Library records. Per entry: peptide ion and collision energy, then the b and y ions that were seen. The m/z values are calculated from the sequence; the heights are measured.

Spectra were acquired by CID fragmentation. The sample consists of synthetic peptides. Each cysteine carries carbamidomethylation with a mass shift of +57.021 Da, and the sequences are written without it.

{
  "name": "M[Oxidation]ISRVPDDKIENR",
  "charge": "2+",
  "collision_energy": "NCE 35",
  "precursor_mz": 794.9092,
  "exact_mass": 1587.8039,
  "mz_array": [261.1267, 289.1619, 348.1588, 387.7089, 408.2076, 418.2045, 445.2223, 504.2599, 529.7686, 531.2885, 543.2829, 586.3106, 603.3283, 621.3335, 650.8319, 659.3835, 664.8495, 700.3810, 707.8534, 721.3915, 774.4105, 815.4080, 889.4374, 930.4349, 986.4902, 1058.5299, 1085.5586, 1171.6140, 1241.6597, 1300.6566, 1414.6995],
  "intensity_array": [1, 16, 2, 1, 1, 1, 1, 5, 1, 2, 1, 2, 5, 2, 1, 100, 2, 1, 4, 1, 67, 35, 1, 62, 14, 2, 5, 2, 1, 14, 4],
  "ion": ["b2", "y2", "b3", "y6^2+", "b7^2+", "y3", "y7^2+", "b4", "b9^2+", "y4", "y9^2+", "b10^2+", "b5", "y10^2+", "b11^2+", "y5", "y11^2+", "b6", "b12^2+", "y12^2+", "y6", "b7", "y7", "b8", "y8", "b9", "y9", "b10", "y10", "b11", "b12"]
}

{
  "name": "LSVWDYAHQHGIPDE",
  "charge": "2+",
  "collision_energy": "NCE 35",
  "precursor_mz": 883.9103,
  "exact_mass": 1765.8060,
  "mz_array": [263.0874, 300.1918, 360.1401, 398.1852, 473.2242, 486.2711, 502.2332, 530.2457, 601.2980, 619.2911, 641.2784, 647.8018, 667.3046, 704.3439, 734.3180, 752.8702, 764.3614, 783.8522, 795.3632, 810.3837, 827.3682, 835.3985, 932.4221, 972.4574, 1003.4592, 1100.5160, 1166.5225, 1237.5748, 1281.5494, 1294.5963, 1407.6804, 1467.6288, 1504.7332, 1566.6971, 1619.7601],
  "intensity_array": [2, 1, 57, 1, 2, 2, 1, 2, 4, 4, 1, 27, 5, 47, 11, 6, 1, 5, 6, 48, 3, 4, 11, 7, 8, 5, 13, 13, 9, 6, 100, 3, 1, 1, 1],
  "ion": ["y2", "b3", "y3", "y7^2+", "y4", "b4", "y9^2+", "y5", "b5", "b10^2+", "y11^2+", "b11^2+", "y6", "b12^2+", "y12^2+", "b13^2+", "b6", "y13^2+", "y7", "b14^2+", "y14^2+", "b7", "y8", "b8", "y9", "b9", "y10", "b10", "y11", "b11", "b12", "y12", "b13", "y13", "b14"]
}

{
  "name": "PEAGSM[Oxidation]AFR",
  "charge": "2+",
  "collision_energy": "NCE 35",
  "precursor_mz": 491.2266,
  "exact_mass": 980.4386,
  "mz_array": [175.1190, 227.1026, 270.6336, 298.1397, 314.1496, 322.1874, 342.6603, 355.1612, 378.1789, 393.2245, 442.1932, 442.7002, 540.2599, 589.2286, 627.2919, 660.2657, 684.3134, 755.3505, 807.3342, 884.3931],
  "intensity_array": [2, 32, 1, 13, 1, 3, 1, 2, 1, 3, 2, 2, 4, 1, 6, 1, 24, 100, 2, 14],
  "ion": ["y1", "b2", "y4^2+", "b3", "y5^2+", "y2", "y6^2+", "b4", "y7^2+", "y3", "b5", "y8^2+", "y4", "b6", "y5", "b7", "y6", "y7", "b8", "y8"]
}

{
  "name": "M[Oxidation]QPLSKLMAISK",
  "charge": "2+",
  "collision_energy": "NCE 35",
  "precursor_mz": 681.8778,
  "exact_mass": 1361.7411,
  "mz_array": [234.1448, 276.1013, 347.2289, 351.1862, 373.1540, 418.2660, 439.2624, 473.2484, 486.2381, 544.3308, 549.3065, 565.3090, 573.2701, 608.3601, 608.8251, 662.3906, 701.3651, 790.4855, 814.4492, 877.5176, 945.4896, 990.6016, 1016.5267, 1087.6544, 1129.6108, 1215.7130, 1216.6428],
  "intensity_array": [13, 25, 7, 8, 11, 16, 7, 6, 31, 56, 21, 21, 19, 21, 21, 19, 6, 23, 7, 17, 13, 11, 11, 100, 18, 16, 16],
  "ion": ["y2", "b2", "y3", "b6^2+", "b3", "y4", "y8^2+", "b8^2+", "b4", "y10^2+", "y5", "b10^2+", "b5", "y11^2+", "b11^2+", "y6", "b6", "y7", "b7", "y8", "b8", "y9", "b9", "y10", "b10", "y11", "b11"]
}

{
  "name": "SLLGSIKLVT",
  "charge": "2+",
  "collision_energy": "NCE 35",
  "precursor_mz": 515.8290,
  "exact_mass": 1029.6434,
  "mz_array": [201.1234, 219.1339, 287.2021, 314.2074, 330.7182, 332.2180, 350.2236, 371.2289, 406.7657, 415.7709, 456.2999, 458.2609, 460.3130, 472.3130, 571.3450, 573.3970, 660.4291, 699.4399, 717.4505, 812.5240, 830.5346, 911.5924, 943.6187],
  "intensity_array": [23, 8, 1, 13, 1, 2, 1, 5, 21, 21, 100, 6, 10, 1, 7, 11, 9, 11, 41, 56, 36, 92, 1],
  "ion": ["b2", "y2", "y5^2+", "b3", "y6^2+", "y3", "b7^2+", "b4", "b8^2+", "y8^2+", "b9^2+", "b5", "y4", "y9^2+", "b6", "y5", "y6", "b7", "y7", "b8", "y8", "b9", "y9"]
}

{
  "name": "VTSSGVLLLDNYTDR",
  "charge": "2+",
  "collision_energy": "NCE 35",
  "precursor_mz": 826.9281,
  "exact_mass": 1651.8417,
  "mz_array": [288.1554, 290.1459, 375.1874, 391.1936, 432.2089, 531.2773, 554.2569, 611.3273, 639.8381, 644.3614, 668.2998, 683.3541, 726.8701, 757.4454, 777.3939, 783.3268, 870.5295, 896.4108, 985.5565, 1009.4949, 1099.5994, 1122.5790, 1221.6473, 1262.6627, 1278.6688, 1363.7103, 1365.7009, 1452.7329, 1478.7373, 1553.7805],
  "intensity_array": [1, 3, 1, 10, 2, 9, 12, 1, 1, 17, 27, 3, 11, 31, 3, 100, 25, 98, 14, 68, 7, 62, 8, 8, 8, 4, 4, 3, 3, 1],
  "ion": ["b3", "y2", "b4", "y3", "b5", "b6", "y4", "y10^2+", "y11^2+", "b7", "y5", "y12^2+", "y13^2+", "b8", "y14^2+", "y6", "b9", "y7", "b10", "y8", "b11", "y9", "y10", "b12", "y11", "b13", "y12", "y13", "b14", "y14"]
}

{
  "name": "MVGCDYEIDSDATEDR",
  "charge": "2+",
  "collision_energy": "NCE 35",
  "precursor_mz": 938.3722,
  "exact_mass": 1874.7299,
  "mz_array": [288.1376, 290.1459, 419.1885, 448.1683, 454.6832, 511.2253, 520.2361, 563.1953, 591.2733, 657.2782, 706.3002, 726.2585, 793.3323, 794.8070, 823.3177, 855.3011, 872.8520, 908.3592, 968.3852, 1021.4432, 1083.4121, 1150.4858, 1285.4712, 1313.5492, 1356.5083, 1428.5762, 1457.5559, 1586.5985, 1588.6068, 1645.6283, 1701.6255],
  "intensity_array": [4, 11, 20, 1, 8, 1, 54, 3, 47, 5, 6, 7, 19, 10, 100, 10, 26, 70, 8, 26, 7, 19, 23, 8, 40, 6, 17, 18, 17, 63, 13],
  "ion": ["b3", "y2", "y3", "b4", "y8^2+", "y9^2+", "y4", "b5", "y5", "y11^2+", "y6", "b6", "y7", "y13^2+", "y14^2+", "b7", "y15^2+", "y8", "b8", "y9", "b9", "y10", "b11", "y11", "b12", "y12", "b13", "b14", "y13", "y14", "b15"]
}

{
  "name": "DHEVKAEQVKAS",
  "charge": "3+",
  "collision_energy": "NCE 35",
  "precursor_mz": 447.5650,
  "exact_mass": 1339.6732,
  "mz_array": [153.0946, 177.0870, 241.1057, 253.0931, 266.6581, 305.1532, 305.1819, 340.6718, 366.6980, 382.1357, 404.2504, 405.1931, 430.7455, 469.2223, 480.2797, 481.2041, 518.7565, 532.3090, 544.8010, 582.8040, 609.2991, 613.3304, 618.3226, 661.3515, 680.3362, 732.3887, 809.3788, 860.4836, 937.4374, 1036.5059],
  "intensity_array": [1, 10, 1, 78, 3, 12, 12, 5, 5, 26, 18, 12, 17, 4, 34, 34, 9, 17, 100, 20, 17, 1, 10, 7, 1, 9, 1, 1, 1, 4],
  "ion": ["y3^2+", "y2", "b4^2+", "b2", "y5^2+", "b5^2+", "y3", "b6^2+", "y7^2+", "b3", "y4", "b7^2+", "y8^2+", "b8^2+", "y9^2+", "b4", "b9^2+", "y5", "y10^2+", "b10^2+", "b5", "y11^2+", "b11^2+", "y6", "b6", "y7", "b7", "y8", "b8", "b9"]
}

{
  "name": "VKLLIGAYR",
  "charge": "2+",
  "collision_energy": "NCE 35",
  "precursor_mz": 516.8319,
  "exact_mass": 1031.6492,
  "mz_array": [175.1190, 228.1707, 284.2151, 338.1823, 341.2547, 403.2502, 409.2194, 454.3388, 466.2408, 467.2976, 567.4229, 579.3250, 624.4443, 692.4090, 695.4814, 805.4930, 858.5447, 933.5880],
  "intensity_array": [1, 22, 2, 3, 12, 1, 4, 12, 45, 30, 22, 39, 2, 41, 2, 100, 2, 1],
  "ion": ["y1", "b2", "b5^2+", "y2", "b3", "y7^2+", "y3", "b4", "y4", "y8^2+", "b5", "y5", "b6", "y6", "b7", "y7", "b8", "y8"]
}

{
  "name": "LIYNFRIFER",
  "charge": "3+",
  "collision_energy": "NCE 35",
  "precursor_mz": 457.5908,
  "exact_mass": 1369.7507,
  "mz_array": [175.1190, 226.1186, 227.1754, 282.6606, 304.1616, 360.7112, 390.2387, 404.2292, 434.2454, 451.2299, 491.2669, 504.2816, 534.3055, 564.3140, 572.7985, 629.3406, 651.3501, 720.4152, 807.4512, 920.5353],
  "intensity_array": [1, 1, 6, 1, 1, 1, 1, 1, 1, 1, 2, 1, 1, 1, 100, 4, 1, 1, 1, 1],
  "ion": ["y1", "y3^2+", "b2", "y4^2+", "y2", "y5^2+", "b3", "b6^2+", "y6^2+", "y3", "y7^2+", "b4", "b8^2+", "y4", "y8^2+", "y9^2+", "b5", "y5", "b6", "b7"]
}

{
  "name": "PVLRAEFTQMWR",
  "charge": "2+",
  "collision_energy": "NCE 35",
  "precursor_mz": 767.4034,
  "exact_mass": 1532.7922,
  "mz_array": [310.2125, 361.1983, 407.2345, 434.7104, 457.7584, 466.3136, 492.2387, 499.2317, 521.7877, 534.7502, 537.3508, 587.3079, 612.8008, 620.2973, 666.3933, 669.3428, 680.3475, 718.8770, 721.3450, 813.4617, 868.4134, 914.5094, 997.4560, 1042.5680, 1068.4932, 1173.6085, 1224.5942, 1337.6783, 1359.6877, 1436.7467],
  "intensity_array": [6, 11, 3, 1, 5, 31, 16, 3, 14, 2, 10, 6, 14, 16, 75, 20, 10, 9, 30, 19, 98, 17, 40, 46, 100, 67, 2, 1, 45, 1],
  "ion": ["b3", "y2", "b7^2+", "y6^2+", "b8^2+", "b4", "y3", "y7^2+", "b9^2+", "y8^2+", "b5", "b10^2+", "y9^2+", "y4", "b6", "y10^2+", "b11^2+", "y11^2+", "y5", "b7", "y6", "b8", "y7", "b9", "y8", "b10", "y9", "y10", "b11", "y11"]
}